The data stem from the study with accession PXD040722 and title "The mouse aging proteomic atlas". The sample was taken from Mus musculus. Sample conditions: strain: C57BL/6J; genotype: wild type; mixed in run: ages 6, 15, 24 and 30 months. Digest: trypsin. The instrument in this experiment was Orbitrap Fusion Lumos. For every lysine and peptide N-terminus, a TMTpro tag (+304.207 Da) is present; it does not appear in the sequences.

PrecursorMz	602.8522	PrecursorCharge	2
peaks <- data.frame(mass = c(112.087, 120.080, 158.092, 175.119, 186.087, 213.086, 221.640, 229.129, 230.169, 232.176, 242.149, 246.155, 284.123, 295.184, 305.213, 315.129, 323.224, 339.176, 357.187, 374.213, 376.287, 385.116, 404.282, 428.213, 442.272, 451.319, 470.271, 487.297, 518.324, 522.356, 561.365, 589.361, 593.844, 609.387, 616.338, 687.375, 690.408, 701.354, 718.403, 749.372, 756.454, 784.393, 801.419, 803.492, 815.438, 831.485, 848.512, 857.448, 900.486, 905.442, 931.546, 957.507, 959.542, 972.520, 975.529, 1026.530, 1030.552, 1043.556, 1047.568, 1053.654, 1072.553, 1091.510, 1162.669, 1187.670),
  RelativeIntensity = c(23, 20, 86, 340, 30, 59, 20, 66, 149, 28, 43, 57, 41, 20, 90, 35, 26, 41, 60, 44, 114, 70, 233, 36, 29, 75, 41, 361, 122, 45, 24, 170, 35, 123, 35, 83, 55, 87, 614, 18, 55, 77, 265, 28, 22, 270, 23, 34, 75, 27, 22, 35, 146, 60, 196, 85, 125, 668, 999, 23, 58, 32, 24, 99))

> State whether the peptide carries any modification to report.
Nope.

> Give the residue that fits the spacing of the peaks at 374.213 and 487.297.
The gap equals 113.084 and corresponds to leucine or isoleucine (L/I), which has a residue mass of 113.084.

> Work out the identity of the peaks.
[(175.119, "y1 +R"), (246.155, "y2 +A"), (374.213, "y3 +Q"), (487.297, "y4 +L"), (616.338, "y5 +E"), (687.375, "y6 +A"), (801.419, "y7 +N"), (404.282, "b1 +V"), (518.324, "b2 +N"), (589.361, "b3 +A"), (718.403, "b4 +E"), (831.485, "b5 +L"), (959.542, "b6 +Q"), (158.092, "y1-NH3"), (229.129, "y2-NH3"), (357.187, "y3-NH3"), (470.271, "y4-NH3"), (784.393, "y7-NH3"), (376.287, "a1"), (561.365, "a3"), (690.408, "a4"), (803.492, "a5"), (931.546, "a6"), (593.844, "prec-H2O^2+"), (186.087, "internal NA"), (242.149, "internal LQ"), (315.129, "internal NAE"), (428.213, "internal NAEL"), (112.087, "Imm-R-NH3"), (305.213, "whole tag")]

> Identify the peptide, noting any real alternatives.
VNAELQAR (prob. 0.99)

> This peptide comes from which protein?
Apoptosis-inducing factor 1, mitochondrial (Aifm1, Q9Z0X1), residues 422 to 429; number of other genes with the same peptide: 1.

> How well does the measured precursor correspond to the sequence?
Compared with the calculated m/z (602.8521), the error amounts to +0.2 ppm.

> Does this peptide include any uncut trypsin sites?
The peptide contains none.